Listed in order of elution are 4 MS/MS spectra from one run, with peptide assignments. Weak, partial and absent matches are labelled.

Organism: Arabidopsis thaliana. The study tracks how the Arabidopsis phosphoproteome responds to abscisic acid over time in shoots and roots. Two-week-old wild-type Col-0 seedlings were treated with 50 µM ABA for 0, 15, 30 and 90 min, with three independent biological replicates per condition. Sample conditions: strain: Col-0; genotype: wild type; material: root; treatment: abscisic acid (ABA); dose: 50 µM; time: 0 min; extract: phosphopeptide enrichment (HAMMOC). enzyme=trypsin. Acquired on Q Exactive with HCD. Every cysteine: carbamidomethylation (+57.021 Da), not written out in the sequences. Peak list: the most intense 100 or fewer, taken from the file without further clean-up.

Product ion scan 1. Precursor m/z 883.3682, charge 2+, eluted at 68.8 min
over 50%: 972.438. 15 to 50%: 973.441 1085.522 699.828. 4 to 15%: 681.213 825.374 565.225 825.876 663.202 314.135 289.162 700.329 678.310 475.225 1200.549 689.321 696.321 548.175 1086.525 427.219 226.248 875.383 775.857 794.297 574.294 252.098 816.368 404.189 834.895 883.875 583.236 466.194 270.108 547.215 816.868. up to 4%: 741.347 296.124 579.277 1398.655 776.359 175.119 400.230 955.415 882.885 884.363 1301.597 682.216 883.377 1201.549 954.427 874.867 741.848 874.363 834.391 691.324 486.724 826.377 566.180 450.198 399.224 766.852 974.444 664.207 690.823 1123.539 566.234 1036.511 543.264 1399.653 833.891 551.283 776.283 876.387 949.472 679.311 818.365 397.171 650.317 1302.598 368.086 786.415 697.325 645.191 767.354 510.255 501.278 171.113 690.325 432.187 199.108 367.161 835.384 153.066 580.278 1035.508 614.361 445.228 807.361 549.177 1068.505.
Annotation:
- internal-VA, 171.113
- y1, 175.119
- internal-PT, 199.108
- b3-H3PO4, 270.108
- y2, 289.162
- internal-PTD-H2O, 296.124
- internal-PTD, 314.135
- b4-H3PO4, 367.161
- b3, 368.086
- y3, 404.189
- internal-PTDL, 427.219
- y4, 475.225
- y9++, 486.724
- y10++, 543.264
- b5-H2O, 548.175
- b5-H2O 13C, 549.177
- b5, 566.180
- y5, 574.294
- b6-H3PO4, 583.236
- b6-H2O, 663.202
- b6-H2O 13C, 664.207
- b6, 681.213
- b6 13C, 682.216
- y6, 689.321
- y6 13C, 690.325
- y13-H2O++, 690.823
- y13-H2O++ 13C, 691.324
- b7-H3PO4, 696.321
- b7-H3PO4 13C, 697.325
- y13++, 699.828
- y13++ 13C, 700.329
- y14-H3PO4++, 741.347
- y14-H3PO4++ 13C, 741.848
- b7-H2O, 776.283
- b7, 794.297
- y7, 818.365
- precursor-H2O++, 874.363
- precursor-H2O++ 13C, 874.867
- y8, 875.383
- y8 13C, 876.387
- y9-H2O, 954.427
- y9-NH3, 955.415
- y9, 972.438
- y9 13C, 973.441
- y9 13C2, 974.444
- y10-NH3, 1068.505
- y10, 1085.522
- y10 13C, 1086.525
- y11, 1200.549
- y11 13C, 1201.549
- y12, 1301.597
- y12 13C, 1302.598
- y13, 1398.655
- y13 13C, 1399.653
Likeliest peptide: [Acetyl]-GST[Phospho]PTDLPGEDVADNR
ID confidence: 90%
Runners-up: [Acetyl]-GS[Phospho]TPTDLPGEDVADNR, 5%
Localization is not certain.
Modified residues: acetylation on the N-terminus and phosphorylation on T3
Precursor error: +0.8 ppm
Protein: NADP-dependent malic enzyme 2 (NADP-ME2, Q9LYG3)
Stretches of unproven order: G1-T3

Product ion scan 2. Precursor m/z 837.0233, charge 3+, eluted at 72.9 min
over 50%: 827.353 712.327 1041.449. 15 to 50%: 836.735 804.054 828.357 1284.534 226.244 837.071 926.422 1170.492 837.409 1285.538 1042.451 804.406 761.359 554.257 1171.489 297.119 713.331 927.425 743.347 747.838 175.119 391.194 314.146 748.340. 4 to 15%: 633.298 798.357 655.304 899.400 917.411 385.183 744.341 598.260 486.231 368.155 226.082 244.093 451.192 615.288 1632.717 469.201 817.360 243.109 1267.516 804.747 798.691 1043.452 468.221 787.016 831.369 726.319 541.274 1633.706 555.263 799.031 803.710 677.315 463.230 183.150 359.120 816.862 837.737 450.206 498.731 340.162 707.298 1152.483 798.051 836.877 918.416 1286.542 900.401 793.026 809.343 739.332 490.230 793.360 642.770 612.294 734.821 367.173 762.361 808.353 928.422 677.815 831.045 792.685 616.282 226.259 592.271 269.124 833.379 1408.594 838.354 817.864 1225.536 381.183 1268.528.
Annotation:
- y1, 175.119
- b2-NH3, 226.082
- b2, 243.109
- internal-NE, 244.093
- b3-NH3, 297.119
- b3, 314.146
- internal-NED, 359.120
- b4-H2O, 367.173
- b4-NH3, 368.155
- b4, 385.183
- y3, 391.194
- b5-H2O, 468.221
- b5-NH3, 469.201
- b5, 486.231
- y4, 554.257
- y4 13C, 555.263
- b6-H2O, 615.288
- b6, 633.298
- y11++, 642.770
- y5, 655.304
- y6, 712.327
- y6 13C, 713.331
- y13-NH3++, 739.332
- b7-H2O, 743.347
- y13++, 747.838
- y13++ 13C, 748.340
- b7, 761.359
- b7 13C, 762.361
- y7-H2O, 809.343
- y7, 827.353
- y7 13C, 828.357
- b8-NH3, 831.369
- b9-H3PO4, 917.411
- b9-H3PO4 13C, 918.416
- y8, 926.422
- y8 13C, 927.425
- y8 13C2, 928.422
- y9, 1041.449
- y9 13C, 1042.451
- y9 13C2, 1043.452
- y10-H2O, 1152.483
- y10, 1170.492
- y10 13C, 1171.489
- b11, 1225.536
- y11-NH3, 1267.516
- y11-NH3 13C, 1268.528
- y11, 1284.534
- y11 13C, 1285.538
- y11 13C2, 1286.542
Likeliest peptide: QNAATFQSS[Phospho]PLNEDVDGTYSER
ID confidence: 99%
Modified residues: phosphorylation on S9
Precursor error: +1.5 ppm
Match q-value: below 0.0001
Stretches of unproven order: Q1-N2, S8-S9, P10-L11, S20-E21

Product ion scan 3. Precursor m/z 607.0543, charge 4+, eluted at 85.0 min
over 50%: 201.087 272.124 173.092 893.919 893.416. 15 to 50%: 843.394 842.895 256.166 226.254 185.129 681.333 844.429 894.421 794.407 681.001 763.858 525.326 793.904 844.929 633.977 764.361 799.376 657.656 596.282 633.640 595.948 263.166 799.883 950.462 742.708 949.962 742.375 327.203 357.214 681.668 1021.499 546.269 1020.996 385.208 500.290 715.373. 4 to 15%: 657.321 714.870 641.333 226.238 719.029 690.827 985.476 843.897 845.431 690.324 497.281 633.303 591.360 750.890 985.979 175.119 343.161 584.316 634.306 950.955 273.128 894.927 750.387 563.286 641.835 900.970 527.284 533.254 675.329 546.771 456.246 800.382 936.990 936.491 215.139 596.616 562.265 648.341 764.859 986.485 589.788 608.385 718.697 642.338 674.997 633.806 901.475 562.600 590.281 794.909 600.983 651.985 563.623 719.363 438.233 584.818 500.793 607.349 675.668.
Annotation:
- a2, 173.092
- y1, 175.119
- internal-AL, 185.129
- b2, 201.087
- internal-LT, 215.139
- internal-ALA, 256.166
- y4++, 263.166
- b3, 272.124
- b3 13C, 273.128
- internal-ALAA, 327.203
- a4, 357.214
- b4, 385.208
- b5-H2O, 438.233
- b5, 456.246
- y9-H3PO4++, 497.281
- y4, 525.326
- b6, 527.284
- y14+++, 533.254
- y9++, 546.269
- y9++ 13C, 546.771
- y15+++, 562.265
- y15+++ 13C, 562.600
- y11-H3PO4++, 584.316
- y11-H3PO4++ 13C, 584.818
- y10++, 589.788
- y16+++, 595.948
- y16+++ 13C, 596.282
- y16+++ 13C2, 596.616
- y11++, 633.303
- y17+++, 633.640
- y11++ 13C, 633.806
- y17+++ 13C, 633.977
- y17+++ 13C2, 634.306
- y12-H3PO4++, 641.333
- y12-H3PO4++ 13C, 641.835
- y12-H3PO4++ 13C2, 642.338
- y18+++, 657.321
- y18+++ 13C, 657.656
- y19+++, 681.001
- y19+++ 13C, 681.333
- y19+++ 13C2, 681.668
- y12++, 690.324
- y12++ 13C, 690.827
- y13-H3PO4++, 714.870
- y13-H3PO4++ 13C, 715.373
- y20+++, 718.697
- y20+++ 13C, 719.029
- y20+++ 13C2, 719.363
- y21+++, 742.375
- y21+++ 13C, 742.708
- y14-H3PO4++, 750.387
- y14-H3PO4++ 13C, 750.890
- y13++, 763.858
- y13++ 13C, 764.361
- y13++ 13C2, 764.859
- y15-H3PO4++, 793.904
- y15-H3PO4++ 13C, 794.407
- y15-H3PO4++ 13C2, 794.909
- y14++, 799.376
- y14++ 13C, 799.883
- y14++ 13C2, 800.382
- y15++, 842.895
- y15++ 13C, 843.394
- y15++ 13C2, 843.897
- y16-H3PO4++, 844.429
- y16-H3PO4++ 13C, 844.929
- y16-H3PO4++ 13C2, 845.431
- y16++, 893.416
- y16++ 13C, 893.919
- y16++ 13C2, 894.421
- y16++ 13C3, 894.927
- y17-H3PO4++, 900.970
- y17-H3PO4++ 13C, 901.475
- y18-H3PO4++, 936.491
- y18-H3PO4++ 13C, 936.990
- y17++, 949.962
- y17++ 13C, 950.462
- y17++ 13C2, 950.955
- y18++, 985.476
- y18++ 13C, 985.979
- y18++ 13C2, 986.485
- y19++, 1020.996
- y19++ 13C, 1021.499
Likeliest peptide: AEALAALTSAFNSSPSSKS[Phospho]PPRR
ID confidence: 55%
Runners-up: AEALAALTSAFNSSPS[Phospho]SKSPPRR, 20%; AEALAALTSAFNSSPSS[Phospho]KSPPRR, 20%
Localization is not certain.

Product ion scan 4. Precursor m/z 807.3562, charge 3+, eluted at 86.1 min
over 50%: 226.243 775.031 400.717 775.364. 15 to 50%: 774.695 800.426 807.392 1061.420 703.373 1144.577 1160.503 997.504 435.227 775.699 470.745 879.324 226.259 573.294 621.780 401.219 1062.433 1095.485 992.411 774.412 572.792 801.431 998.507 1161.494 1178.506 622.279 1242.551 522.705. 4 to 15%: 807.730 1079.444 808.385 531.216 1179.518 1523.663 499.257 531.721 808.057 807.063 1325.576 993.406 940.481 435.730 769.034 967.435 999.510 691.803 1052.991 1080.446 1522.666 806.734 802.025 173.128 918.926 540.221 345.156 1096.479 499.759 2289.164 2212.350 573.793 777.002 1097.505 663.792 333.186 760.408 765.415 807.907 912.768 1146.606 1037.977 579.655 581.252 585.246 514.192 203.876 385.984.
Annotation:
- y3, 333.186
- y8++, 400.717
- y8++ 13C, 401.219
- y9-H3PO4++, 435.227
- y9-H3PO4++ 13C, 435.730
- y10-H3PO4++, 470.745
- y11-H3PO4++, 499.257
- y11-H3PO4++ 13C, 499.759
- b10-H2O++, 531.216
- b10-H2O++ 13C, 531.721
- b10++, 540.221
- y12-H3PO4++, 572.792
- y12-H3PO4++ 13C, 573.294
- y12-H3PO4++ 13C2, 573.793
- y12++, 621.780
- y12++ 13C, 622.279
- b13++, 691.803
- y7, 703.373
- precursor-H3PO4+++, 774.695
- precursor-H3PO4+++ 13C, 775.031
- precursor-H3PO4+++ 13C2, 775.364
- precursor-H3PO4+++ 13C3, 775.699
- y8, 800.426
- y8 13C, 801.431
- b8, 879.324
- y10-H3PO4, 940.481
- b9, 992.411
- y11-H3PO4, 997.504
- y11-H3PO4 13C, 998.507
- y11-H3PO4 13C2, 999.510
- b10-H2O, 1061.420
- b10-H2O 13C, 1062.433
- b10, 1079.444
- b10 13C, 1080.446
- y11, 1095.485
- y11 13C, 1096.479
- y12-H3PO4, 1144.577
- b11-H2O, 1160.503
- b11, 1178.506
- b11 13C, 1179.518
- y12, 1242.551
- b12, 1325.576
- b15-H3PO4, 1522.666
- b15-H3PO4 13C, 1523.663
Likeliest peptide: [Gln->pyro-Glu]-QASHEDNNLSVFGAS[Phospho]PPSSVASR
ID confidence: 90%
Modified residues: cyclisation to pyroglutamate on the N-terminus and phosphorylation on S15
Precursor error: +1.1 ppm
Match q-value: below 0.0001
Stretches of unproven order: Q1-N8, A14-S15, P17-V20, A21-R23